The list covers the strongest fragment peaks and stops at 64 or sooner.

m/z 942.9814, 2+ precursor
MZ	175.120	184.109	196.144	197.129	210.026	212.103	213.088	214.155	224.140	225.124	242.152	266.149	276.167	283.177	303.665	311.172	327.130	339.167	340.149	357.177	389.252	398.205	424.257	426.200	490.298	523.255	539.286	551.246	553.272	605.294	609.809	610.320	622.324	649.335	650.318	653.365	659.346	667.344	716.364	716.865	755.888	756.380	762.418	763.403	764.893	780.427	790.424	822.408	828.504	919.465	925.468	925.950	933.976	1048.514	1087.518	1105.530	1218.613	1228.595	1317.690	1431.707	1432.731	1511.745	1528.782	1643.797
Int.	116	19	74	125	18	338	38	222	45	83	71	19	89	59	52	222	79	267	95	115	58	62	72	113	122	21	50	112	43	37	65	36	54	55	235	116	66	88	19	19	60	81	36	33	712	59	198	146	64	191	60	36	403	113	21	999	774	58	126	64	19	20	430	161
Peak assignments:
1105.530,y9
1218.613,y10
764.893,y13++
1528.782,y13
933.976,p-H2O++
212.103,int. PN
339.167,b3-H2O
650.318,b6-NH3
311.172,int. PNV
214.155,a2
790.424,y6
919.465,y7
1643.797,y14
822.408,y14++
1317.690,y11
490.298,y4
653.365,y5
175.120,y1
357.177,b3
426.200,int. DPNV
1048.514,y8
551.246,b5-NH3
340.149,b3-NH3
276.167,y2
667.344,b6
225.124,b2-NH3
756.380,y13-NH3++
327.130,int. DPN
424.257,int. PNVI
242.152,b2
659.346,y11++
609.809,y10++
755.888,y13-H2O++
780.427,b7
389.252,y3
649.335,b6-H2O
224.140,b2-H2O
553.272,y9++
213.088,int. DP
762.418,b7-H2O
610.320,int. PNVIGE
763.403,b7-NH3
1087.518,y9-H2O
1511.745,y13-NH3
716.865,y12++ isotope
184.109,int. PN-CO
716.364,y12++
Hits:
* QIDPNVIGEEHYTITR: high
Monoisotopic mass: 1883.9377 Da | Precursor error: +5.6 ppm | Intensity explained: 90% | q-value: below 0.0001 | Order taken from the database: Q1-I2

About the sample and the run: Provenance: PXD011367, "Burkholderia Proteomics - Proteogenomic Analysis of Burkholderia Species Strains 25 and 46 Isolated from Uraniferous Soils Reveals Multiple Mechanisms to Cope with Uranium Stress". The biological source of the sample is Burkholderia sp. H5.7(2011). Sample details: strain: SRS-46; genome: SAMN08567954; material: cells; treatment: uranyl nitrate; dose: 1000 µM uranium; time: 1 day; medium: 4 M medium with 0.04% yeast extract. Digested with trypsin. Instrument: Q Exactive.